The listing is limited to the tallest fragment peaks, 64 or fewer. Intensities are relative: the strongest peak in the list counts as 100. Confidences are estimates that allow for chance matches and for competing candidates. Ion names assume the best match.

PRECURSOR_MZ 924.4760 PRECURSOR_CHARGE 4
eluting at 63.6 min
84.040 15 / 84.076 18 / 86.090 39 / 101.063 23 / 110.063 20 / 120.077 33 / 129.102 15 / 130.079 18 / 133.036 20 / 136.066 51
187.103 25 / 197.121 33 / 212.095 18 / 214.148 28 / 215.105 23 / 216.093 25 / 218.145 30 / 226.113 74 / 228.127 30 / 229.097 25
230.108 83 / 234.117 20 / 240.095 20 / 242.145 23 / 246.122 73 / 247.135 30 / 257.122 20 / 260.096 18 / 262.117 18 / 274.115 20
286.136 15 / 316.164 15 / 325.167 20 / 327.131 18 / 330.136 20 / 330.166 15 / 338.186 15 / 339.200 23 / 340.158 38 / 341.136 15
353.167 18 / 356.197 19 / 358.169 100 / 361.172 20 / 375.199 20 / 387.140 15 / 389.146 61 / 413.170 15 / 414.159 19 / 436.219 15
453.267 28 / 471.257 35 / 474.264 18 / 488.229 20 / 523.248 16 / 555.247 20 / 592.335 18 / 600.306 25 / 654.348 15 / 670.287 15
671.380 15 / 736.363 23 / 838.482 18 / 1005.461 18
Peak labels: 101.063 [y2-NH3^2], 129.102 [y1-H2O], 212.095 [b2-H2O], 218.145 [y2], 230.108 [b2], 286.136 [internal DVA], 330.136 [internal SQN], 330.166 [a3], 339.200 [internal PQL], 340.158 [b3-H2O], 341.136 [b3-NH3], 358.169 [b3], 375.199 [internal LNF], 389.146 [internal C(+57.02)ID], 471.257 [b4], 474.264 [internal LNFV], 592.335 [y5], 600.306 [internal PQLNF], 654.348 [b6-NH3], 671.380 [b6], 838.482 [y7]
Ranking: {"TQQILSQNPQLNFVC(+57.02)IDVANGYSEHFVQFVAK": "60%"}
Observed mass: 3693.875 Da

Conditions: Peptides were generated by digestion with trypsin.